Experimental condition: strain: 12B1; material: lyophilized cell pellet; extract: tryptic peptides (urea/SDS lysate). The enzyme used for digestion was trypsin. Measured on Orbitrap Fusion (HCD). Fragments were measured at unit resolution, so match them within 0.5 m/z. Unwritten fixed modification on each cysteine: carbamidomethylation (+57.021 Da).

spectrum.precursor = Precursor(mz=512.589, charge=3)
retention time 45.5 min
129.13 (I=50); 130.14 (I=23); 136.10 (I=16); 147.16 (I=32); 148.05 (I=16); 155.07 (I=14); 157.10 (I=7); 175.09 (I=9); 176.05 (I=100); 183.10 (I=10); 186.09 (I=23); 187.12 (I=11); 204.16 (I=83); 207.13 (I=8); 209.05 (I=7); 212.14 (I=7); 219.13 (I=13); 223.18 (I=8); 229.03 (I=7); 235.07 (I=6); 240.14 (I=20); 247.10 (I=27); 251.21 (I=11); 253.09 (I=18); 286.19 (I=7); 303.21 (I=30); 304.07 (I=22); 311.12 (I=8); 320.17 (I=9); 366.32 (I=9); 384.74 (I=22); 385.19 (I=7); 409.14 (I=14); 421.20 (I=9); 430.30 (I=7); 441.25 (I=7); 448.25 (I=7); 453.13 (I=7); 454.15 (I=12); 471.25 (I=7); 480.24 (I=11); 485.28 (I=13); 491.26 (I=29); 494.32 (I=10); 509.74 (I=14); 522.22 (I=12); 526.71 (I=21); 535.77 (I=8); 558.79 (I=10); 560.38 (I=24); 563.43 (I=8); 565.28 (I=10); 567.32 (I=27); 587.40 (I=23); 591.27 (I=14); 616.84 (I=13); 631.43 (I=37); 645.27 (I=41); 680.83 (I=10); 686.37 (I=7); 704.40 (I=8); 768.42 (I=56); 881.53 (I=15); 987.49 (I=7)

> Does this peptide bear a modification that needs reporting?
Yep: formylation on the N-terminus and oxidation on M1.

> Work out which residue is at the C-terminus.
That is lysine (K).

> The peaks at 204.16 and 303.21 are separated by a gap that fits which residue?
They sit 99.05 apart, and that matches valine (V) (residue mass 99.07).

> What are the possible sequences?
{"[Formyl]-M[Oxidation]AGVDHIHAGTVVGK": "90%"}

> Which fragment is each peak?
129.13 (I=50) y1-H2O; 130.14 (I=23) ?; 136.10 (I=16) ?; 147.16 (I=32) y1; 148.05 (I=16) ?; 155.07 (I=14) ?; 157.10 (I=7) ?; 175.09 (I=9) ?; 176.05 (I=100) b1; 183.10 (I=10) ?; 186.09 (I=23) ?; 187.12 (I=11) ?; 204.16 (I=83) y2; 207.13 (I=8) ?; 209.05 (I=7) ?; 212.14 (I=7) ?; 219.13 (I=13) a2; 223.18 (I=8) ?; 229.03 (I=7) b2-H2O; 235.07 (I=6) ?; 240.14 (I=20) ?; 247.10 (I=27) b2; 251.21 (I=11) ?; 253.09 (I=18) ?; 286.19 (I=7) ?; 303.21 (I=30) y3; 304.07 (I=22) ?; 311.12 (I=8) ?; 320.17 (I=9) ?; 366.32 (I=9) ?; 384.74 (I=22) b7 2+ or y8 2+; 385.19 (I=7) ?; 409.14 (I=14) ?; 421.20 (I=9) ?; 430.30 (I=7) ?; 441.25 (I=7) y9 2+; 448.25 (I=7) ?; 453.13 (I=7) b8 2+; 454.15 (I=12) ?; 471.25 (I=7) ?; 480.24 (I=11) ?; 485.28 (I=13) y5-H2O; 491.26 (I=29) ?; 494.32 (I=10) ?; 509.74 (I=14) y10 2+; 522.22 (I=12) ?; 526.71 (I=21) ?; 535.77 (I=8) ?; 558.79 (I=10) ?; 560.38 (I=24) y6; 563.43 (I=8) ?; 565.28 (I=10) ?; 567.32 (I=27) y11 2+; 587.40 (I=23) ?; 591.27 (I=14) ?; 616.84 (I=13) y12 2+; 631.43 (I=37) y7; 645.27 (I=41) y13 2+; 680.83 (I=10) y14 2+; 686.37 (I=7) b14-H2O 2+; 704.40 (I=8) ?; 768.42 (I=56) y8; 881.53 (I=15) y9; 987.49 (I=7) ?